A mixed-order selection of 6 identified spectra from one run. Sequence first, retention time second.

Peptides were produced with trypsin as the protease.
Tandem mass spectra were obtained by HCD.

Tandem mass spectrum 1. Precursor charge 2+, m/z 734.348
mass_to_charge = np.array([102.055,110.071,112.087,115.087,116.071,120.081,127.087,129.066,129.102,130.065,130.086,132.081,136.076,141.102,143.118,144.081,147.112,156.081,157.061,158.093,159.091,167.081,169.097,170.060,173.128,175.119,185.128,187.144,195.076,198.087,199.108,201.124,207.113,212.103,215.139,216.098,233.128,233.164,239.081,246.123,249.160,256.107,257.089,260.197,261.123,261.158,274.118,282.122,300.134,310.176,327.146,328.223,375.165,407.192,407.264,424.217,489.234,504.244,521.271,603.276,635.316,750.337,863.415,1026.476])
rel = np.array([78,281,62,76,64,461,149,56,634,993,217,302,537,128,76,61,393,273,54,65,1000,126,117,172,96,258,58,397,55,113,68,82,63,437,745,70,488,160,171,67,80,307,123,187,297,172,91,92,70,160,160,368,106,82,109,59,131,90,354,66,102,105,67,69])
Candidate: WSAPYIDNPNYK (99%)
Labelled peaks: 147.11 is y1 | 310.18 is y2 | 424.22 is y3 | 521.27 is y4 | 635.32 is y5 | 750.34 is y6 | 863.42 is y7 | 1026.48 is y8 | 274.12 is b2 | 129.10 is y1-H2O | 130.09 is y1-NH3 | 407.19 is y3-NH3 | 504.24 is y4-NH3 | 256.11 is b2-H2O | 327.15 is b3-H2O | 246.12 is a2 | 375.17 is PNY internal | 489.23 is PYID internal | 603.28 is PYIDN internal | 136.08 is imm(Y) | 159.09 is imm(W)
Eluted at 39.7 min

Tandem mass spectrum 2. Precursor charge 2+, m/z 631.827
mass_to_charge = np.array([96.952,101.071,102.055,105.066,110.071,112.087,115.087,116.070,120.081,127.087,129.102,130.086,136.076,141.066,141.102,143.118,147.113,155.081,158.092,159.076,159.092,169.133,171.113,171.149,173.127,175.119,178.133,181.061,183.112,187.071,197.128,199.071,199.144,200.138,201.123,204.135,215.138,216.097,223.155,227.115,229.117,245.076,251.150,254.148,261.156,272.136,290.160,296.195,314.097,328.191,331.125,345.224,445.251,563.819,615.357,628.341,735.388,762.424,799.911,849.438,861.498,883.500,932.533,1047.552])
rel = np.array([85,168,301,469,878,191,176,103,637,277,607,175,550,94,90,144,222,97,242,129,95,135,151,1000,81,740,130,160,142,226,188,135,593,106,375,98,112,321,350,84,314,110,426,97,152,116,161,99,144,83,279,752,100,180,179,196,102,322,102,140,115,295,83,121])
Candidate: SQDAVFGLGVNR (99%)
Labelled peaks: 175.12 is y1 | 445.25 is y4 | 615.36 is y6 | 762.42 is y7 | 861.50 is y8 | 932.53 is y9 | 1047.55 is y10 | 216.10 is b2 | 331.13 is b3 | 158.09 is y1-NH3 | 272.14 is y2-NH3 | 199.07 is b2-NH3 | 314.10 is b3-NH3 | 101.07 is imm(Q) | 112.09 is imm(R-NH3) | 120.08 is imm(F)
Eluted at 36.6 min

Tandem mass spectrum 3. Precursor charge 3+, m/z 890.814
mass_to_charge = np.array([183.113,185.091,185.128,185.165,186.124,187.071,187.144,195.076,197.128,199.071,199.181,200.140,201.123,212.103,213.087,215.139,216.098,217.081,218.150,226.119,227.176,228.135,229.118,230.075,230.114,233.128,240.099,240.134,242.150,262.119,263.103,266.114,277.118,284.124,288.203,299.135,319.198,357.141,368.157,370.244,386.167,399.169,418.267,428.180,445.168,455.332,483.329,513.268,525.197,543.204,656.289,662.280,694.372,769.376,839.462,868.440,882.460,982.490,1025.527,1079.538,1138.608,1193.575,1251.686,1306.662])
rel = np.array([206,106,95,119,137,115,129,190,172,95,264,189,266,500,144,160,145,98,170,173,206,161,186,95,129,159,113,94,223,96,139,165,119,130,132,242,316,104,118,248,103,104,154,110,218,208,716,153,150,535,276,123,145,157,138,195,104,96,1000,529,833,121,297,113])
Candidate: KGAILPGSDADIIILNPNSSFEVTAK (99%)
Labelled peaks: 218.15 is y2 | 319.20 is y3 | 418.27 is y4 | 694.37 is y6 | 868.44 is y8 | 982.49 is y9 | 1079.54 is y10 | 1193.58 is y11 | 1306.66 is y12 | 186.12 is b2 | 370.24 is b4 | 483.33 is b5 | 839.46 is b9 | 1025.53 is b11 | 513.27 is b11++ | 1138.61 is b12 | 1251.69 is b13 | 200.14 is y2-H2O | 201.12 is y2-NH3 | 240.13 is b3-NH3 | 455.33 is a5 | 185.13 is AI internal | 187.07 is DA internal | 199.18 is IL-CO internal | 212.10 is NP internal | 227.18 is IL internal | 228.14 is LN internal | 229.12 is DI internal | 242.15 is GAI internal | 277.12 is FE internal | 299.14 is PNS internal | 357.14 is PGSD internal | 386.17 is PNSS internal | 428.18 is PGSDA internal | 543.20 is PGSDAD internal | 662.28 is PNSSFE internal
Eluted at 61.4 min

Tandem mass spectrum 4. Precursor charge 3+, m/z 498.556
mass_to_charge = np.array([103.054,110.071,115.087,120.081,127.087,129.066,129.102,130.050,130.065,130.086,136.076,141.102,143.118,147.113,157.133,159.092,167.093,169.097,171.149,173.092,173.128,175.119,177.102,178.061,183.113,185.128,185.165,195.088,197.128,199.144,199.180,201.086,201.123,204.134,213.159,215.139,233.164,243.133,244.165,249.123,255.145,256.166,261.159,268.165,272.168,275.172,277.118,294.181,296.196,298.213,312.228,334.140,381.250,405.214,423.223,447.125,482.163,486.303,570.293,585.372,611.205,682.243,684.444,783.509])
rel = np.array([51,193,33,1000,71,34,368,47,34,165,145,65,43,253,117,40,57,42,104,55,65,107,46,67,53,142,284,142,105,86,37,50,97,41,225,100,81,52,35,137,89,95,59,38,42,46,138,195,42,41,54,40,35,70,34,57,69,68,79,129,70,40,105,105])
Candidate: GHGDDEAELFEFK (99%)
Labelled peaks: 147.11 is y1 | 294.18 is y2 | 423.22 is y3 | 570.29 is y4 | 195.09 is b2 | 482.16 is b5 | 611.21 is b6 | 682.24 is b7 | 129.10 is y1-H2O | 130.09 is y1-NH3 | 405.21 is y3-H2O | 167.09 is a2 | 110.07 is imm(H) | 120.08 is imm(F)
Eluted at 39.4 min

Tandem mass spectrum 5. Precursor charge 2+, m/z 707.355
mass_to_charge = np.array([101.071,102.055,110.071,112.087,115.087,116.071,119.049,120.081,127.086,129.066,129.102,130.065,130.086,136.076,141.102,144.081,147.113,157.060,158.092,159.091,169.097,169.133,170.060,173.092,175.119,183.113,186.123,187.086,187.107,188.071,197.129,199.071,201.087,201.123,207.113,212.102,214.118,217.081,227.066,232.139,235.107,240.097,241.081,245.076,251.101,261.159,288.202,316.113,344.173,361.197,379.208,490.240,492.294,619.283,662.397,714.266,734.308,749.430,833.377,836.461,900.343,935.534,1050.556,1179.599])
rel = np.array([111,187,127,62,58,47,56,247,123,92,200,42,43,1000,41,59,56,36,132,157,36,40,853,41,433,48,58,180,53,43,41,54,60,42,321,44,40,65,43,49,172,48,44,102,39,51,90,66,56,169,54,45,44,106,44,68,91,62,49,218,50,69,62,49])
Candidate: YAEDVSSGIIFGR (99%)
Labelled peaks: 175.12 is y1 | 232.14 is y2 | 379.21 is y3 | 492.29 is y4 | 662.40 is y6 | 749.43 is y7 | 836.46 is y8 | 935.53 is y9 | 1050.56 is y10 | 1179.60 is y11 | 235.11 is b2 | 158.09 is y1-NH3 | 361.20 is y3-H2O | 207.11 is a2 | 169.10 is VS-H2O internal | 173.09 is AE-CO internal | 187.11 is VS internal | 201.09 is AE internal | 217.08 is ED-CO internal | 227.07 is ED-H2O internal | 245.08 is ED internal | 261.16 is IF internal | 316.11 is AED internal | 102.06 is imm(E) | 112.09 is imm(R-NH3) | 120.08 is imm(F) | 136.08 is imm(Y)
Eluted at 46.3 min

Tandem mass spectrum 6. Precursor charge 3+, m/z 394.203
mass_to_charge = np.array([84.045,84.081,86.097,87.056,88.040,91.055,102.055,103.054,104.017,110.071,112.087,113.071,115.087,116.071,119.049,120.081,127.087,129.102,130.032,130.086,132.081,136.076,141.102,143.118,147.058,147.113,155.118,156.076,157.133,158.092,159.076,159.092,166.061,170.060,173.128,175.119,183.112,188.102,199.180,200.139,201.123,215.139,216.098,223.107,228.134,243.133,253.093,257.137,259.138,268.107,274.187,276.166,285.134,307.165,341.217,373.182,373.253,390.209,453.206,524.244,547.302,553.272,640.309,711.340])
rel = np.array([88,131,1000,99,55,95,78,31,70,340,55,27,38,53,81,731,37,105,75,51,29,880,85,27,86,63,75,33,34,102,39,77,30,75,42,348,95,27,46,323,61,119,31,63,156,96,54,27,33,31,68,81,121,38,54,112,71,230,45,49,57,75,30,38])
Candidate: NILEASYNTR (99%)
Labelled peaks: 175.12 is y1 | 276.17 is y2 | 390.21 is y3 | 553.27 is y4 | 640.31 is y5 | 711.34 is y6 | 228.13 is b2 | 341.22 is b3 | 158.09 is y1-NH3 | 259.14 is y2-NH3 | 373.18 is y3-NH3 | 87.06 is a1 | 200.14 is a2 | 159.08 is AS internal | 188.10 is NT-CO internal | 215.14 is LE-CO internal | 216.10 is NT internal | 243.13 is LE internal | 84.05 is imm(E-H2O) | 86.10 is imm(L/I) | 102.06 is imm(E) | 112.09 is imm(R-NH3) | 136.08 is imm(Y)
Eluted at 26.5 min